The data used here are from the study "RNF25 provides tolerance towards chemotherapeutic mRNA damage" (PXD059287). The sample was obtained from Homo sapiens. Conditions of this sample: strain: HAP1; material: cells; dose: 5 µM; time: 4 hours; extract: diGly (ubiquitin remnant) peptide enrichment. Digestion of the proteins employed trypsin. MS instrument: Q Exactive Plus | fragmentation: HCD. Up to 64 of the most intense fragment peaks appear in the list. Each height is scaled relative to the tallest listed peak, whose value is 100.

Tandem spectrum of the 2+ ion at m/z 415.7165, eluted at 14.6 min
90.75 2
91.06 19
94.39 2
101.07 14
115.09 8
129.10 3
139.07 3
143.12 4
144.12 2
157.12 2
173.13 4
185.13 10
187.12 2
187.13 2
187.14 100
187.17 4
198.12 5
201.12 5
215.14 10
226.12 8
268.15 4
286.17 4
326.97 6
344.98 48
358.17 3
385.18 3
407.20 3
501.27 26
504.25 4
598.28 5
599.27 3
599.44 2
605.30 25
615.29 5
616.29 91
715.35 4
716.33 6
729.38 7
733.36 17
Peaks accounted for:
185.13 → y1
286.17 → y2
501.27 → y4
616.29 → y5
729.38 → y6
215.14 → b2
598.28 → y5-H2O
599.27 → y5-NH3
187.14 → a2
407.20 → p-NH3^2+
101.07 → Imm-Q
Sequence: TLDSQTR(+10)
Estimated confidence: very strong, 99%
Calculated mass: 829.4169 Da
Cleavages seen: 5 of 6
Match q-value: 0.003
Source protein: Large proline-rich protein BAG6 (BAG6, P46379)
Species: Homo sapiens
Precursor neutral mass: 829.418 Da
Order not fixed by the main ion series: S4-Q5